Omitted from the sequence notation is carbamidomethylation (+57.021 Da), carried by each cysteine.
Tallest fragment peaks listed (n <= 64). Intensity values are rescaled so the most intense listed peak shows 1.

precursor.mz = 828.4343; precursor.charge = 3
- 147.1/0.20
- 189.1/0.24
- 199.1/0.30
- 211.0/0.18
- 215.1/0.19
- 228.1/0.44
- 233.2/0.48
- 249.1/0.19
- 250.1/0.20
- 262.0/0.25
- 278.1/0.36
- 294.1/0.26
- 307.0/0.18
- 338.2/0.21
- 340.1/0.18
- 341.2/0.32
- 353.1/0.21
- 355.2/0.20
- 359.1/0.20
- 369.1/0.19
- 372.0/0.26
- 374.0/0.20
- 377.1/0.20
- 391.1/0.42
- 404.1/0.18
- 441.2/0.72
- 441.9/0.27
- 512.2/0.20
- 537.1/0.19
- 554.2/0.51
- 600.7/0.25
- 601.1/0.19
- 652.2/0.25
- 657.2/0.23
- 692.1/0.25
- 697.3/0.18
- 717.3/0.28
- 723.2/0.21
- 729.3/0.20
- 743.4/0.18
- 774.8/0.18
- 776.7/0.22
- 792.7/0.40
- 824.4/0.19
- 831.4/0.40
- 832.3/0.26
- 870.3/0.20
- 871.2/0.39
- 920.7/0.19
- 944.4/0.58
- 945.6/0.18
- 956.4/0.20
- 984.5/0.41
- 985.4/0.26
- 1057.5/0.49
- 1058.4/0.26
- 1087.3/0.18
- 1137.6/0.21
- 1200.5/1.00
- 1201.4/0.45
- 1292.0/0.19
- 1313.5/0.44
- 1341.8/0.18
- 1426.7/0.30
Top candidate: LFN[Deamidated]DHDQLTDLILLNYIFFK - low
Matched peaks: y(1) = 147.1 | a(2) = 233.2 | y(4)²⁺ = 278.1 | y(2) = 294.1 | b(3)-NH3 or y(5)²⁺ = 359.1 | b(6)²⁺ = 372.0 | y(3) = 441.2 | y(4) = 554.2 | b(10)²⁺ = 600.7 | b(11)²⁺ = 657.2 | y(5) = 717.3 | b(6) = 743.4 | y(6) = 831.4 | y(6) isotope = 832.3 | b(7) or y(14)²⁺ = 871.2 | y(7) = 944.4 | y(7) isotope = 945.6 | a(8) or b(16)-H2O²⁺ = 956.4 | b(8) = 984.5 | b(8) isotope = 985.4 | y(8) = 1057.5 | y(8) isotope = 1058.4 | b(10) = 1200.5 | b(10) isotope = 1201.4 | b(11) = 1313.5 | b(12) = 1426.7

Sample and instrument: Protease for the digest: trypsin. The method of fragmentation was HCD. The fragment scans are low resolution (about ±0.5 m/z).